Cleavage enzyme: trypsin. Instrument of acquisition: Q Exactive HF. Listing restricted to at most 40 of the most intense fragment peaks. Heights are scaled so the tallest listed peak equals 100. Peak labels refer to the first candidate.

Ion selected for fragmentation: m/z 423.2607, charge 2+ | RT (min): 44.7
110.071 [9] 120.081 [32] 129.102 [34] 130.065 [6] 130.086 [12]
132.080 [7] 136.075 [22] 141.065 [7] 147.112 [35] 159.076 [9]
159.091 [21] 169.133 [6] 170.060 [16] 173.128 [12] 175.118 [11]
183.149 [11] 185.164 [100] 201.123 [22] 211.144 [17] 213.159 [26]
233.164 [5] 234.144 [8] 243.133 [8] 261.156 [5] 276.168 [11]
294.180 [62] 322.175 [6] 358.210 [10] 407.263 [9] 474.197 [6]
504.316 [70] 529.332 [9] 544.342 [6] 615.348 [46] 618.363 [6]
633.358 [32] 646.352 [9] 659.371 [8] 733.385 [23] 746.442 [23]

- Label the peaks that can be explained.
  - 147.112: y1
- 294.180: y2
- 407.263: y3
- 504.316: y4
- 633.358: y5
- 746.442: y6
- 213.159: b2
- 129.102: y1-H2O
- 130.086: y1-NH3
- 276.168: y2-H2O
- 615.348: y5-H2O
- 185.164: a2
- 183.149: internal PL-CO
- 211.144: internal PL
- 243.133: internal IE
- 358.210: internal PLF
- 120.081: imm(F)

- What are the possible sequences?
  VIEPLFK 99%